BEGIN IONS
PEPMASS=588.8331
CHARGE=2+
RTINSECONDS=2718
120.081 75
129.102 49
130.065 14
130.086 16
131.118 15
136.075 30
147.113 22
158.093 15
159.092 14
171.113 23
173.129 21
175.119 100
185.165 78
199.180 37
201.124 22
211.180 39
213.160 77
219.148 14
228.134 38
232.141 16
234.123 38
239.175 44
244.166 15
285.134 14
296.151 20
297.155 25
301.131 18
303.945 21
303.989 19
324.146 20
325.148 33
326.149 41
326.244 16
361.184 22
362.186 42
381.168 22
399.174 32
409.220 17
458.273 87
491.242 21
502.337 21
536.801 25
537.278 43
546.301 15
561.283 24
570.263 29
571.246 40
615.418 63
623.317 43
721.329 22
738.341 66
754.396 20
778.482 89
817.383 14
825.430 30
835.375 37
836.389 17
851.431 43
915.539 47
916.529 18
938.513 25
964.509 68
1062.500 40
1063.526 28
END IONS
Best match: NFHYITILR
Conf.: 99%
Mods: none
Calculated monoisotopic mass: 1175.6451 Da
Error: +5.5 ppm
Cleavages seen: 5 of 8
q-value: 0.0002
From protein: Heparan-sulfate 6-O-sulfotransferase 2 (HS6ST2, Q96MM7)
Residues: 317-325
Ion assignments: imm(F) 120.081 | imm(Y) 136.075 | y1-NH3 158.093 | y1 175.119 | a2 234.123 | b3-H2O 381.168 | b3 399.174 | y7 2+ 458.273 | y4 502.337 | FHYI internal 561.283 | y5 615.418 | y6 778.482 | y7 915.539

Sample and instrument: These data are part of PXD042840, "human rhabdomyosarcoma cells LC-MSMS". This sample is of Homo sapiens origin. Conditions of this sample: strain: RD cell line; EV-A71 strain H; material: cells; medium: DMEM with 2% FBS; treatment: EV-A71 infection + vehicle (PBS); dose: MOI 0.01; time: 24 h. The digestion used trypsin. Instrument used: Q Exactive HF. Fragmentation used: HCD.